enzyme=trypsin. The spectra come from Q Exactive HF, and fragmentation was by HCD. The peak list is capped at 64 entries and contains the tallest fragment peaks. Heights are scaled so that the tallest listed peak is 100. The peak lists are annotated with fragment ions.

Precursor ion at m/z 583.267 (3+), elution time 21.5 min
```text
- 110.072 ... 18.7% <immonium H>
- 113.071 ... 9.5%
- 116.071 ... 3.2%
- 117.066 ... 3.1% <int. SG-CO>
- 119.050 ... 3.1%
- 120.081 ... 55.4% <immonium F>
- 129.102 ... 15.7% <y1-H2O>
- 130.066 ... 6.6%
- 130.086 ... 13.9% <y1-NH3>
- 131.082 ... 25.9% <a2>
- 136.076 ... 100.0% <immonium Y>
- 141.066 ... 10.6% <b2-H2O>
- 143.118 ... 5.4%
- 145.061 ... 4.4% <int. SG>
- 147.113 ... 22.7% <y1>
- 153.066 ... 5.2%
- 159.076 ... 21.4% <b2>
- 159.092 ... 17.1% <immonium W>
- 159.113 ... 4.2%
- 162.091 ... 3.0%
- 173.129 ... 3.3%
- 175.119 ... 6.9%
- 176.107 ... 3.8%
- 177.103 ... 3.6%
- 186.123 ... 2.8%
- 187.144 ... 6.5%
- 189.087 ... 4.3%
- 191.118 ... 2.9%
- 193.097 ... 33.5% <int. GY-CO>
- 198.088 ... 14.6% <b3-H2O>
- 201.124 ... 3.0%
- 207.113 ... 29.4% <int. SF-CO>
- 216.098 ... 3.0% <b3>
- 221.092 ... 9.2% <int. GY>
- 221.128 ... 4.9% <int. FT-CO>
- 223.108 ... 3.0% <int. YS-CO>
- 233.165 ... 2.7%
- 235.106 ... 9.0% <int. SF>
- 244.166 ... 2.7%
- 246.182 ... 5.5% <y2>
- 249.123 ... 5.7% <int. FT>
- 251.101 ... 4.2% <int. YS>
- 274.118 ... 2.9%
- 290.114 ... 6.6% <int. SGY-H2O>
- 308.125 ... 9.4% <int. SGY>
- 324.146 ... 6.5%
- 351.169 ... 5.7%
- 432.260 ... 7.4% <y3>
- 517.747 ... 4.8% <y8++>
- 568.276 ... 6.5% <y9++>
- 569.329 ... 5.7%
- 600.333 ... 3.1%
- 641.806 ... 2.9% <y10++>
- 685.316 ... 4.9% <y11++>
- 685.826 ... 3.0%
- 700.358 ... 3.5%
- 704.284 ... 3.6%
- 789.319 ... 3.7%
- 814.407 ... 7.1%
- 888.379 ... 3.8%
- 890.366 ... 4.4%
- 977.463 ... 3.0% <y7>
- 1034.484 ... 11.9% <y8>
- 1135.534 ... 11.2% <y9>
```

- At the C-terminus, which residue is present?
  K, lysine.

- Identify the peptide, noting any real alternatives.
  1) ASGYSFTGHNMYWVK (99%)

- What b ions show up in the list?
  b2 and b3.

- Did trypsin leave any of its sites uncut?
  None were missed.

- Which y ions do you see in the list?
  y1, y2, y3, y7, y8, y9, y10 and y11.